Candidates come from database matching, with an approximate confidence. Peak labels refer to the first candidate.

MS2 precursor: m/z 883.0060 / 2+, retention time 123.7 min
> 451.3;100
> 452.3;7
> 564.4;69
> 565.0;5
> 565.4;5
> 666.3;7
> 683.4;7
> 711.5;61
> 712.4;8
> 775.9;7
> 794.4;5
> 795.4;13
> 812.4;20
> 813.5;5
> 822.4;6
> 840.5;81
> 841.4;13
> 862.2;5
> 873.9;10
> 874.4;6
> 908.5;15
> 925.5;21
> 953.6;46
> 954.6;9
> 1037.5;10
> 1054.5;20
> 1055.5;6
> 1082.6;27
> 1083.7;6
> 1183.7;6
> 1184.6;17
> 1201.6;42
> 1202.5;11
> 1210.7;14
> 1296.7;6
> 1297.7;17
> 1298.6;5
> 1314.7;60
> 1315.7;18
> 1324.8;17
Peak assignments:
451.3 y1+ +K[TMTpro]
564.4 y2+ +L
711.5 y3+ +F
840.5 y4+ +E
953.6 y5+ +I
1082.6 y6+ +E
1210.7 y7+ +Q
1324.8 y8+ +N
775.9 y10++ +LL
683.4 b6+
812.4 b7+ +E
925.5 b8+ +I
1054.5 b9+ +E
1201.6 b10+ +F
1314.7 b11+ +L
822.4 y4-H2O+
666.3 b6-NH3+
794.4 b7-H2O+
795.4 b7-NH3+
908.5 b8-NH3+
1037.5 b9-NH3+
1183.7 b10-H2O+
1184.6 b10-NH3+
1296.7 b11-H2O+
1297.7 b11-NH3+
873.9 prec-H2O++
452.3 y1+ 13C
712.4 y3+ 13C
813.5 b7+ 13C
841.4 y4+ 13C
954.6 y5+ 13C
1055.5 b9+ 13C
1083.7 y6+ 13C
1202.5 b10+ 13C
1298.6 b11-NH3+ 13C
1315.7 b11+ 13C
Plausible peptides:
1) VDLLNQEIEFLK[TMTpro] (0.99)
Modifications: a TMTpro tag on K12 | Molecular formula: C75[13C]7H134N16[15N]2O24 | Calculated monoisotopic mass: 1763.9994 Da | Precursor error: -1.1 ppm | Bond coverage: 9 of 11 | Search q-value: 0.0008 | Residues whose order the peaks leave open: V1-D2

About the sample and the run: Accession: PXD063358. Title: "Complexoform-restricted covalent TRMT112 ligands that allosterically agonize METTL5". Sample: Homo sapiens. The sample: strain: Ramos; material: cells; extract: streptavidin enrichment of probe-labelled proteins (protein-directed ABPP); method: TMT multiplex, MS3, Orbitrap; multiplexed conditions: DMSO or competitors FWG-1A, FWG-1B, FWG-2A, FWG-2B (50 µM, 3 h) followed by alkyne probes FWG-3A, FWG-3B, FWG-4A, FWG-4B (10 µM, 1 h); fraction: 06. Cleavage enzyme: trypsin. Fragmentation was carried out by CID. Low-resolution MS/MS; allow 0.5 m/z on fragment masses.